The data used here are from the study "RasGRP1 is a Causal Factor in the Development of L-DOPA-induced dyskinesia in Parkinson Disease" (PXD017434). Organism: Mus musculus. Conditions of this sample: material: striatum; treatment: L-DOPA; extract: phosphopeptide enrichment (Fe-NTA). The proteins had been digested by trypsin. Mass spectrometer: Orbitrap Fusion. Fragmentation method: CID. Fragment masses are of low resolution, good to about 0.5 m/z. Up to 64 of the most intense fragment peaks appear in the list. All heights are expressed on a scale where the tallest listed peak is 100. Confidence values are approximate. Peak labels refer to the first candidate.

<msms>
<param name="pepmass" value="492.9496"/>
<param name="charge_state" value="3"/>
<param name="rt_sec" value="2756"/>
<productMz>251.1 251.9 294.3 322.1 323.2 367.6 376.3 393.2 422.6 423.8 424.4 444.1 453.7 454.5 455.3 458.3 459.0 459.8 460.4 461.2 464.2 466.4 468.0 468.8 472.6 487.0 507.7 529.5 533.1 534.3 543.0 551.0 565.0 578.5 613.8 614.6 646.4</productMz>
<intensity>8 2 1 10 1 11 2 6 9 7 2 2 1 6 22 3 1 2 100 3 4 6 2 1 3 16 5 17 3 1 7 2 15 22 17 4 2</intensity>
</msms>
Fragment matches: {"y(2)^2": 367.6, "y(6)^2": 578.5, "y(7)^2": 613.8, "y(8)^3": 455.3, "b(2)": 251.1, "b(3)": 322.1, "b(4)": 393.2, "b(5)": 464.2, "y(4)-H3PO4^2": 458.3, "y(6)-H3PO4^2": 529.5, "y(7)-H3PO4^2": 565.0, "b(6)-H3PO4": 533.1, "b(7)-H3PO4": 646.4, "prec-H3PO4^3": 460.4, "prec-H2O^3": 487.0, "b(6)-H3PO4 M+1": 534.3}
Best hit: (ac)-AHAAAS(ph)IK(tmt)K(tmt) 0.99
PTMs: acetylation on the N-terminus, phosphorylation on S6, a TMT 6/10/11-plex tag on K8 and a TMT 6/10/11-plex tag on K9; Monoisotopic mass: 1475.8267 Da; Protein: Isoform 7 of Ankyrin-2 (Ank2, Q8C8R3-7); Residues: 2-10; Species: Mus musculus; Observed mass: 1475.827 Da; Order not shown by the fragments: S6-I7